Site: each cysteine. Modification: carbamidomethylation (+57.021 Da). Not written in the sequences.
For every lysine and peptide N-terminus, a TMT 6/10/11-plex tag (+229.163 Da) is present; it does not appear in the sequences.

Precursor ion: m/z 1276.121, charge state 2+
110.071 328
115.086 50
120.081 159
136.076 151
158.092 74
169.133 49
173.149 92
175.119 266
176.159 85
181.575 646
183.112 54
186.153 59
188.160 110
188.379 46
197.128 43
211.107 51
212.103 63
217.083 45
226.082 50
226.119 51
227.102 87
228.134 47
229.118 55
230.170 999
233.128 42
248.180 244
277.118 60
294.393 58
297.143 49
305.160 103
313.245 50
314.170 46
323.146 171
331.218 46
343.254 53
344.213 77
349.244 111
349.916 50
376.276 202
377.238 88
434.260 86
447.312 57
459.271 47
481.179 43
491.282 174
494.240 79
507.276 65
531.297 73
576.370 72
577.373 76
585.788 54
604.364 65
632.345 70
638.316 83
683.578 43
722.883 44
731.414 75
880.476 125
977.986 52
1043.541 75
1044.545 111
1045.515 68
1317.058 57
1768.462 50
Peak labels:
ion	m/z
y1+ +R	175.12
b1+ +F	377.24
b2+ +G	434.26
b3+ +G	491.28
b4+ +I	604.36
b6+ +FE	880.48
b7+ +Y	1043.54
y1-NH3+	158.09
y2-NH3+	305.16
a1+	349.24
a4+	576.37
internal GGI	228.13
internal ELA	314.17
imm(F)	120.08
imm(Y)	136.08
intact tag	230.17
Proposed peptides:
* FGGIFEYVESGPM(ox)GAEELAFR 90%
Modified residues: oxidation on M13
Share of listed intensity explained: 39%
Cleavages seen: 7 of 20
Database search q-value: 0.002
From protein: Glutamate receptor ionotropic, kainate 2 (Grik2, P39087)
Stretches of unproven order: F5-E6, V8-F20

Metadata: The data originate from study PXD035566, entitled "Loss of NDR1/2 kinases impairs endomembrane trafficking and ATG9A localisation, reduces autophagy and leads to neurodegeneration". In terms of species, the sample is from Mus musculus. The peptides result from digestion with trypsin. Setup: Orbitrap Eclipse, HCD.